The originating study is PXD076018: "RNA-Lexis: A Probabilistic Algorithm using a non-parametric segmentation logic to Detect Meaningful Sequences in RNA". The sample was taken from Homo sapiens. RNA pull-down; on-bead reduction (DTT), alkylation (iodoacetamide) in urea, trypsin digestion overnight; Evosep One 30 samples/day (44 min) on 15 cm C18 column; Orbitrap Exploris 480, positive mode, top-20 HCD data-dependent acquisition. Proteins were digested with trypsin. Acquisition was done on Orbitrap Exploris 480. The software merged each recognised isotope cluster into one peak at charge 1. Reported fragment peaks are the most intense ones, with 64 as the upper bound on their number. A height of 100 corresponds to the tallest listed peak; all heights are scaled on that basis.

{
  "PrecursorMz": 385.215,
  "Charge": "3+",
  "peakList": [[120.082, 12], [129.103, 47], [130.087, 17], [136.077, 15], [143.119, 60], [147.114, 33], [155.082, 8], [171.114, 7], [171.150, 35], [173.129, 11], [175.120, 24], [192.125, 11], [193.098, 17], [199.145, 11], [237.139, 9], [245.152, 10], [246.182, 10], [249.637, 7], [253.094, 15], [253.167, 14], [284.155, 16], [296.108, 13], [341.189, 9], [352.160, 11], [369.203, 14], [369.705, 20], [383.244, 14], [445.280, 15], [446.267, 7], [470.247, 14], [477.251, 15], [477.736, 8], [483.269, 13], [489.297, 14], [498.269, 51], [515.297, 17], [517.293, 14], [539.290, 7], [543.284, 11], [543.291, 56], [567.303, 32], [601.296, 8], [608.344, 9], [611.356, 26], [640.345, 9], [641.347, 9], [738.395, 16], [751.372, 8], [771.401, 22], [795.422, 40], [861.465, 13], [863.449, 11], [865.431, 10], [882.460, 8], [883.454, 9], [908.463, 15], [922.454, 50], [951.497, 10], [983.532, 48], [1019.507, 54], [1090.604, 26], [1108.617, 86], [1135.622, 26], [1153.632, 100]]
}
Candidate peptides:
#1 LRSE[+57.0215]IDHVK [0.60]
#2 [+57.0215]-LRSEIDHVK [0.10]
#3 something unlisted [0.30]
Peak identities for the first candidate:
147.114  y1+
246.182  y2+
383.244  y3+
192.125  y3++
498.269  y4+
249.637  y4++
611.356  y5+
543.291  b4+
771.401  b6+
908.463  b7+
129.103  y1-H2O+
130.087  y1-NH3+
253.167  b2-NH3+
515.297  a4+
1153.632  prec+